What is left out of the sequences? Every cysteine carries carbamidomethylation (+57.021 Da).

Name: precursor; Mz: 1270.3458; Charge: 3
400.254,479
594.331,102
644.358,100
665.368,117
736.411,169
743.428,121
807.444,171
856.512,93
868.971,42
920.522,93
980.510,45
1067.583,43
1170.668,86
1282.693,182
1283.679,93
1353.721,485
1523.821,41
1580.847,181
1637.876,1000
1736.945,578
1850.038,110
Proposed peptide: VSTKLDVLNSLSSVCDQLIVGGGIANTFLAAAGHPVGK 90%
Modified residues: only the fixed ones
Theoretical neutral mass: 3808.0193 Da
Bonds covered: 18 of 37
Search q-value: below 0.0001
Protein: Phosphoglycerate kinase (pgk, Q88D64)
Measured neutral mass: 3808.016 Da
Stretches of unproven order: V1-D6, N9-L11, S12-L18, G23-I24, N26-T27, G33-H34, P35-K38
Fragment matches: y18 at 1637.876, y19 at 1736.945, y14 at 1353.721, y4 at 400.254, y13 at 1282.693, y17 at 1580.847, y9 at 807.444, y8 at 736.411, b7 at 743.428, y7 at 665.368, y20 at 1850.038, y6 at 594.331, b6 at 644.358, b8 at 856.512, y10 at 920.522, b11 at 1170.668, b18 2+ at 980.510, y11 at 1067.583, y19 2+ at 868.971, y16 at 1523.821

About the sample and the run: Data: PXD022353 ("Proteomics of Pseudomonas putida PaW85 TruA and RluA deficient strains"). The sample originates from Pseudomonas putida KT2440. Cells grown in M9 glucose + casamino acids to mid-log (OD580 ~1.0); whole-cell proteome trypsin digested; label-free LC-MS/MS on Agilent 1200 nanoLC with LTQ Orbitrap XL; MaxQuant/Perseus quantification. Conditions of this sample: strain: PaW85 (KT2440 isogenic); material: whole cells; genotype: rluA deletion; medium: M9 glucose + casamino acids; time: mid-log phase. Protein digestion was performed with trypsin. Measured on LTQ Orbitrap XL.